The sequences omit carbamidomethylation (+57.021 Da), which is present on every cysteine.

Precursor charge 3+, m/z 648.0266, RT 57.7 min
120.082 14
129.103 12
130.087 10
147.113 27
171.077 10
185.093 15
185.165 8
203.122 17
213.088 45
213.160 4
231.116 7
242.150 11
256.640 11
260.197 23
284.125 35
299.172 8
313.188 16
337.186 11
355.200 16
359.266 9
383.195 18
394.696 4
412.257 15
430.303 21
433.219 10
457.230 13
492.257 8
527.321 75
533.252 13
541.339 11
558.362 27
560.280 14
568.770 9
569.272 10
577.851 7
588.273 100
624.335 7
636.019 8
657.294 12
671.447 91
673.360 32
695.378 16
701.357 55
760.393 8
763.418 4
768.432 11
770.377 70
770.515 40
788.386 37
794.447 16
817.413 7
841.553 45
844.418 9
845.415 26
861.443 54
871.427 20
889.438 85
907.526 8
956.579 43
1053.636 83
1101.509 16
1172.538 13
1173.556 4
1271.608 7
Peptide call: RWGGMISTPDAVLQAVIK
Reliability: very high, 99%
Molecular formula: C87H144N24O24S; Precursor error: +3.8 ppm; Share of listed intensity explained: 81%; Protein: E3 ubiquitin-protein ligase NRDP1 (RNF41, Q9H4P4); Protein positions: 213-230; Observed mass: 1941.058 Da; Residues the ladder does not order: R1-G4
Ion assignments: 129.10: y1-H2O; 130.09: y1-NH3; 147.11: y1; 185.09: int PD-CO; 185.17: int VL-CO; 213.09: int PD; 213.16: int VL; 242.15: int LQ; 260.20: y2; 284.13: int PDA; 299.17: int QAV; 313.19: int LQA; 359.27: y3; 383.20: int PDAV; 394.70: b7 2+; 412.26: int AVLQ; 430.30: y4; 457.23: b4; 527.32: y10 2+; 541.34: y5-NH3; 558.36: y5; 560.28: a5; 588.27: b5; 624.34: int PDAVLQ; 671.45: y6; 673.36: a6; 701.36: b6; 760.39: a7; 763.42: y15-NH3 2+; 770.38: b7-H2O; 770.52: y7; 788.39: b7; 841.55: y8; 861.44: a8; 871.43: b8-H2O; 889.44: b8; 956.58: y9; 1053.64: y10; 1101.51: b10

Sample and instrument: Sampled organism(s): Homo sapiens. Fragmented using HCD.